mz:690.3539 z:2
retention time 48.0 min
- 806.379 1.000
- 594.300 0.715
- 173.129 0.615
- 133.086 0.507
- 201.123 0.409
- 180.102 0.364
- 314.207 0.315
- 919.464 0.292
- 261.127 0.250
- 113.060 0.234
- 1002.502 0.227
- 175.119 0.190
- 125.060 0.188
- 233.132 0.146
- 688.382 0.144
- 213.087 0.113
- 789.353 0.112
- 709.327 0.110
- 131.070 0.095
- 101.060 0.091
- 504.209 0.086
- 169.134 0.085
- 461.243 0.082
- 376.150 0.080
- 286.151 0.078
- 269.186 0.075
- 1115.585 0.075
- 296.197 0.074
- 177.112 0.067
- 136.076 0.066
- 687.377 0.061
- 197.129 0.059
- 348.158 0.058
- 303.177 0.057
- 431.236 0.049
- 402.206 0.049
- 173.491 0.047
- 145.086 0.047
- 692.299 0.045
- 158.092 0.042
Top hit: SLLM(ox)LPDYQQR, 99%
Modified residues: oxidation on M4 | Theoretical neutral mass: 1378.6915 Da | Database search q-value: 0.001 | Observed mass: 1378.693 Da | Residues whose order the peaks leave open: S1-L2
Peaks accounted for:
- 806.379 1.000 y6
- 594.300 0.715 y4
- 173.129 0.615 a2
- 133.086 0.507 unassigned
- 201.123 0.409 b2
- 180.102 0.364 unassigned
- 314.207 0.315 b3
- 919.464 0.292 y7
- 261.127 0.250 LM(ox) internal
- 113.060 0.234 unassigned
- 1002.502 0.227 y8-CH4SO
- 175.119 0.190 y1
- 125.060 0.188 unassigned
- 233.132 0.146 LM(ox)-CO internal
- 688.382 0.144 unassigned
- 213.087 0.113 PD internal
- 789.353 0.112 y6-NH3
- 709.327 0.110 y5
- 131.070 0.095 unassigned
- 101.060 0.091 unassigned
- 504.209 0.086 PDYQ internal
- 169.134 0.085 unassigned
- 461.243 0.082 b4
- 376.150 0.080 PDY internal
- 286.151 0.078 y2-NH3
- 269.186 0.075 unassigned
- 1115.585 0.075 y9-CH4SO
- 296.197 0.074 b3-H2O
- 177.112 0.067 unassigned
- 136.076 0.066 imm. Y
- 687.377 0.061 unassigned
- 197.129 0.059 unassigned
- 348.158 0.058 unassigned
- 303.177 0.057 y2
- 431.236 0.049 y3
- 402.206 0.049 unassigned
- 173.491 0.047 unassigned
- 145.086 0.047 unassigned
- 692.299 0.045 y5-NH3
- 158.092 0.042 y1-NH3

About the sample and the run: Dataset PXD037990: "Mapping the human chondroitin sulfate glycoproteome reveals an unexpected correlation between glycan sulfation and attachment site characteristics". Sample conditions: organism: Homo sapiens; material: urine; clinical group: healthy; extract: strong anion exchange enriched chondroitin sulfate glycopeptides. Proteins were cut into peptides with trypsin. The instrument in this experiment was Orbitrap Fusion; ions were fragmented by HCD.